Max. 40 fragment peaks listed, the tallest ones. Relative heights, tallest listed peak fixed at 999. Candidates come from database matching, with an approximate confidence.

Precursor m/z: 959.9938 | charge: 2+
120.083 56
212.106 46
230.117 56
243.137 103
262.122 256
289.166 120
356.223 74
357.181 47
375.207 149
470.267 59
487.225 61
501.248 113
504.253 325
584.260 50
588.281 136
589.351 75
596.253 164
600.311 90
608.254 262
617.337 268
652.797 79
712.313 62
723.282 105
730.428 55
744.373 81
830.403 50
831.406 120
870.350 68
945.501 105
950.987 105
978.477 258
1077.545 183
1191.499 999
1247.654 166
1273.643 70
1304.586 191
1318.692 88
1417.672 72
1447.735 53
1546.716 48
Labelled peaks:
978.48 → y9
1077.55 → y10
1247.65 → y12
588.28 → y5
289.17 → y2
831.41 → y8
501.25 → y4
950.99 → precursor-H2O++
1318.69 → y13
744.37 → y7
120.08 → imm F
230.12 → b2
1447.74 → y14
584.26 → b5-NH3
212.11 → b2-H2O
Ranked matches:
1. QTLEEAGLVFSGVSPDNR [0.99]
Monoisotopic mass: 1917.9432 Da
Precursor mass error: +15.5 ppm
Bond coverage: 11 of 17
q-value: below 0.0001
Source protein: CTP synthase (pyrG, A0AAW8REQ4)
Residues whose order the peaks leave open: Q1-T2, L3-E4, G7-L8, G12-V13, P15-D16, N17-R18

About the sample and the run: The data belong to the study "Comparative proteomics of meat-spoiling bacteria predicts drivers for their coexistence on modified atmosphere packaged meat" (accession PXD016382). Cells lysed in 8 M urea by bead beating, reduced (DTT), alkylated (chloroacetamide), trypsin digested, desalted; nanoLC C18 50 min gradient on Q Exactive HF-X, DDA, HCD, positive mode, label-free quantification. Conditions of this sample: material: bacterial cells; medium: meat simulation medium; time: exponential growth phase. The protease here was trypsin. MS2 spectra: HCD, acquired on Q Exactive HF-X.